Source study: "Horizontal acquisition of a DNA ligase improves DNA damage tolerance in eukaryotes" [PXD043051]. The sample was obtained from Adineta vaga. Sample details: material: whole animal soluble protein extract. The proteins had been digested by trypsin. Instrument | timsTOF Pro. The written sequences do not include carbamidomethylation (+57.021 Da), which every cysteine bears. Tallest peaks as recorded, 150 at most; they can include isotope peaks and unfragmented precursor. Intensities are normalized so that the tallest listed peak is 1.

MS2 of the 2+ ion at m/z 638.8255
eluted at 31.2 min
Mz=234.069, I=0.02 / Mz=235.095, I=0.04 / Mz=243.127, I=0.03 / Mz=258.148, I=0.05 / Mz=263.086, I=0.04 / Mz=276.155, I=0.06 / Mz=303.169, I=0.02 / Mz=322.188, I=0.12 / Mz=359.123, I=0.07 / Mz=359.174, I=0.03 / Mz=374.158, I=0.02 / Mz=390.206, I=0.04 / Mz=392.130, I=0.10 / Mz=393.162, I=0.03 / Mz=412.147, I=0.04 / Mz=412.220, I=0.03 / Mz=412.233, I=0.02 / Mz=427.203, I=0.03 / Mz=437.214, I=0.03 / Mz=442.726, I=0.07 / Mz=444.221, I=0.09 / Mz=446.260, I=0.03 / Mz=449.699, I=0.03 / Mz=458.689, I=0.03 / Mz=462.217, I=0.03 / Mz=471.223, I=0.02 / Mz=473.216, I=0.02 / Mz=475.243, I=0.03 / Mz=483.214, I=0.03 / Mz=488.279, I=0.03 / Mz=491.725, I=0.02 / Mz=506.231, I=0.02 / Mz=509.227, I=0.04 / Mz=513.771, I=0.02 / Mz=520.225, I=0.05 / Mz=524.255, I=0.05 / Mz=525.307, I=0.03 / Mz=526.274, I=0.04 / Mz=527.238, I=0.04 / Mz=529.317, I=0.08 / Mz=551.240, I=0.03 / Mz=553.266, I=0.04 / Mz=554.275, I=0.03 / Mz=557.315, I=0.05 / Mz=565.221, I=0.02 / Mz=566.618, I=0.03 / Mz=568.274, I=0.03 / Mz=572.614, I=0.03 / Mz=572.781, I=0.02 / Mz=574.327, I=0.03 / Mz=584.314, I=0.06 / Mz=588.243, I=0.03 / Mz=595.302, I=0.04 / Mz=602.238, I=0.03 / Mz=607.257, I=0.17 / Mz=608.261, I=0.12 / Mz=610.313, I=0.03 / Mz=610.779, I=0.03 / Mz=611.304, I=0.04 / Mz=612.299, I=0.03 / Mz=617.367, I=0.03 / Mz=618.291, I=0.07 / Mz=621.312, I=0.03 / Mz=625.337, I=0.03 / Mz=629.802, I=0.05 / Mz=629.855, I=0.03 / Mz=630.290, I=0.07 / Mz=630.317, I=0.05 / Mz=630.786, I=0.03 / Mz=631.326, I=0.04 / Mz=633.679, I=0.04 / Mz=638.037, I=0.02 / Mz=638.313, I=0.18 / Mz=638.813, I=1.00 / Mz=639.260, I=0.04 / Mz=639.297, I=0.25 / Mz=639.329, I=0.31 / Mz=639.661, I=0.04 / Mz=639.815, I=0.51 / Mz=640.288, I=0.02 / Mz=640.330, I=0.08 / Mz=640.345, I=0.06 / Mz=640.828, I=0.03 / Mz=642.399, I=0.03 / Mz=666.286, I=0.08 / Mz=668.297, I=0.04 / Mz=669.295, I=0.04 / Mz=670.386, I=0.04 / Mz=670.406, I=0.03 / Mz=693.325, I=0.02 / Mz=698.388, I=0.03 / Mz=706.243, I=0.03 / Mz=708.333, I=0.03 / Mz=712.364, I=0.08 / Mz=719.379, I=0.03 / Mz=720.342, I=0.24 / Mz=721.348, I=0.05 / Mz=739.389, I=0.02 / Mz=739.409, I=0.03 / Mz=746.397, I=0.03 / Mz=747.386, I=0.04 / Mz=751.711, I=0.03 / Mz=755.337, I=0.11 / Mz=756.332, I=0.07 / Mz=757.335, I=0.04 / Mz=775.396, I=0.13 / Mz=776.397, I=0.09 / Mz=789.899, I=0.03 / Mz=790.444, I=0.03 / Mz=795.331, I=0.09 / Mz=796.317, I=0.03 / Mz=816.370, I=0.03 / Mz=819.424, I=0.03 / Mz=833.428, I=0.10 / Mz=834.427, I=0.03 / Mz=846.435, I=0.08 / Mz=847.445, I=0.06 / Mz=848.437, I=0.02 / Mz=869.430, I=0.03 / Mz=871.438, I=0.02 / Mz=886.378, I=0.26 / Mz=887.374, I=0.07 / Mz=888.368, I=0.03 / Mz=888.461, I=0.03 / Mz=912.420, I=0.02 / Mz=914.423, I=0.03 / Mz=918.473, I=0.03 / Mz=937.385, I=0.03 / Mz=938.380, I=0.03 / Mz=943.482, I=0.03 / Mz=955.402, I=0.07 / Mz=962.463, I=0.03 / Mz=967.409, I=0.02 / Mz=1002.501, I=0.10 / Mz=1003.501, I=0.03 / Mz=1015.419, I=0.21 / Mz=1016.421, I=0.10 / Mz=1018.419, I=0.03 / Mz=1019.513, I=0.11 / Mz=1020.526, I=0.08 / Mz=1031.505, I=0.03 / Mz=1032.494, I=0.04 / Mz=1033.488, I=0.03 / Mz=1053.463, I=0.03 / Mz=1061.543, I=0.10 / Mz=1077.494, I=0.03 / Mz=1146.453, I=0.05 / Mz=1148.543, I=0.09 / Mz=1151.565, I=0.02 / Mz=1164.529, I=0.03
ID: KEWILSDEEK [confident, 99%]
Precursor mass error: +1.4 ppm
Annotation: 258.148 [b2], 276.155 [y2], 427.203 [b3-NH3], 444.221 [b3], 520.225 [y4], 529.317 [a4], 557.315 [b4], 607.257 [y5], 608.261 [y5 M+1], 630.317 [precursor-NH3 2+], 642.399 [a5], 670.386 [b5], 720.342 [y6], 721.348 [y6 M+1], 739.409 [b6-H2O], 833.428 [y7], 834.427 [y7 M+1], 1019.513 [y8], 1148.543 [y9]